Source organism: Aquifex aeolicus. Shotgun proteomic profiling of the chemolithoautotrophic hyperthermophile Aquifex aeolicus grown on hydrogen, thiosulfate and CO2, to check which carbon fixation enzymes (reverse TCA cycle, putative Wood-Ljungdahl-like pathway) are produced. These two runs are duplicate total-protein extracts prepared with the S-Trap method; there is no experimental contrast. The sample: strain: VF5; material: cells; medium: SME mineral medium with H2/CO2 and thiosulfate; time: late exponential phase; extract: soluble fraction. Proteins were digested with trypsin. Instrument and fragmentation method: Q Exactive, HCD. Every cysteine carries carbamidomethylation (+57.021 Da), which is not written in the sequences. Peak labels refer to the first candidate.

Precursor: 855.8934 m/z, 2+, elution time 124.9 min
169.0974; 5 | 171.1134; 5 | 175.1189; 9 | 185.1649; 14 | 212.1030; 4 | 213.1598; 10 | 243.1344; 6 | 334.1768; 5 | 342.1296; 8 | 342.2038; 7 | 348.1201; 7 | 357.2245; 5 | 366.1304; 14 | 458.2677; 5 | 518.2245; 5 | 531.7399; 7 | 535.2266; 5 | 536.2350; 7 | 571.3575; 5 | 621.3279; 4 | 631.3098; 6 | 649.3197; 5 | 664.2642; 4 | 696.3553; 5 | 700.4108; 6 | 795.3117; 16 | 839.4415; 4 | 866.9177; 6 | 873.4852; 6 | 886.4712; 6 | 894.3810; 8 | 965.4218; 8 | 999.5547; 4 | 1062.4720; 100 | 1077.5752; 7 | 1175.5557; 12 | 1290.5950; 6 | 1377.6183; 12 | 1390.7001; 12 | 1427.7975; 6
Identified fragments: {"175.1189": "y1 +R", "535.2266": "y4 +ACE", "795.3117": "y6 +ME", "894.3810": "y7 +V", "965.4218": "y8 +A", "1062.4720": "y9 +P", "531.7399": "y9++", "1175.5557": "y10 +L", "1290.5950": "y11 +D", "1377.6183": "y12 +S", "171.1134": "b2 +GI", "334.1768": "b3 +Y", "536.2350": "b5 +SD", "649.3197": "b6 +L", "518.2245": "b5-H2O", "631.3098": "b6-H2O", "621.3279": "a6", "169.0974": "internal PA", "348.1201": "internal YSD-H2O", "366.1304": "internal YSD"}
Rank 1: GIYSDLPAVMEACER
Confidence: confident, 99%
Formula: C72H115N19O25S2; Theoretical neutral mass: 1709.7753 Da; Precursor error: -1.8 ppm; Explained intensity: 65%; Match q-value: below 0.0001; Protein: NADH dehydrogenase I chain G (nuoG, O66748); Protein positions: 472-486; Taxon: Aquifex aeolicus; Precursor neutral mass: 1709.772 Da; Stretches of unproven order: G1-I2, M10-E11, A12-E14